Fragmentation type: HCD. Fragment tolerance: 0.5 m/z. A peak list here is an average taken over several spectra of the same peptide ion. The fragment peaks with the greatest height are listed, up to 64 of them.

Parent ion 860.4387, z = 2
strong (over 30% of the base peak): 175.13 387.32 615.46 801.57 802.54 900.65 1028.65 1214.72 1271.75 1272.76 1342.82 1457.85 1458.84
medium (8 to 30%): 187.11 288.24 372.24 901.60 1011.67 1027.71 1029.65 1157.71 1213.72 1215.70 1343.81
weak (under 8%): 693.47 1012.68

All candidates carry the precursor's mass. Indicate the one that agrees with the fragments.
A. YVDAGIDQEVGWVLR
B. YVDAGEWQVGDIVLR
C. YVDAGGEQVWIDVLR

Result: C, YVDAGGEQVWIDVLR.

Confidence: 99%
Identified fragments: 175.13 = y1, 288.24 = y2, 387.32 = y3, 615.46 = y5, 801.57 = y6, 900.65 = y7, 1028.65 = y8, 1157.71 = y9, 1214.72 = y10, 1271.75 = y11, 1342.82 = y12, 1457.85 = y13, 1011.67 = y8-NH3, 802.54 = y6 M+1, 901.60 = y7 M+1, 1012.68 = y8-NH3 M+1, 1029.65 = y8 M+1, 1215.70 = y10 M+1, 1272.76 = y11 M+1, 1343.81 = y12 M+1, 1458.84 = y13 M+1